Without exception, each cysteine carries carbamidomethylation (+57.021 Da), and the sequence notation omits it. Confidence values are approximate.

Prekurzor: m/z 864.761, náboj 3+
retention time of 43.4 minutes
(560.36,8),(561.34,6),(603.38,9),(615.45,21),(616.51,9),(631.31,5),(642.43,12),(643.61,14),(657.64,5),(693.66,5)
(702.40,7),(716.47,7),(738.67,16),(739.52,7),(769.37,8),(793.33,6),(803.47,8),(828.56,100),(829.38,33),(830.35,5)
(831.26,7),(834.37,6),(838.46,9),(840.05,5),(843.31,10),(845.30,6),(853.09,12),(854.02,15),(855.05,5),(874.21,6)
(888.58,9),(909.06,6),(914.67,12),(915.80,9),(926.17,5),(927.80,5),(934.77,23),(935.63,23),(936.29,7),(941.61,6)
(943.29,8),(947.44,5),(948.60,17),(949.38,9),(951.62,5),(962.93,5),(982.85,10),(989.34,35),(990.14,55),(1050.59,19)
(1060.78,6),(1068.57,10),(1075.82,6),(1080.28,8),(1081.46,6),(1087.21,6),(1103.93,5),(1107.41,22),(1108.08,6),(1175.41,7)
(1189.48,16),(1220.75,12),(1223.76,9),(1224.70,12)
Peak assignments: 603.38: y5 | 716.47: y6 | 948.60: y8 | 1189.48: y10 | 769.37: b6 | 989.34: b8 | 702.40: b12++ | 1223.76: b21++
Top hit: YYDNNVYGTISLLQTMLENNVK - strong, 90%
Molecular formula: C115H178N28O38S
Calculated monoisotopic mass: 2591.2578 Da
Share of listed intensity explained: 14%
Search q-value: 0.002
Organism: Eubacterium limosum
Residues the ladder does not order: Y1-V6, Y7-G8, T9-L12, L13-Q14, T15-M16, E18-V21

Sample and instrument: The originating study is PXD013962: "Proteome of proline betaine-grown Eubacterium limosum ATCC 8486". Sample source (organism): Eubacterium limosum. Conditions of this sample: strain: ATCC 8486; material: cells; medium: defined medium with 50 mM proline betaine; treatment: growth substrate proline betaine. Protein cleavage by trypsin. MS used: Orbitrap Fusion. Low-resolution MS/MS; allow 0.5 m/z on fragment masses.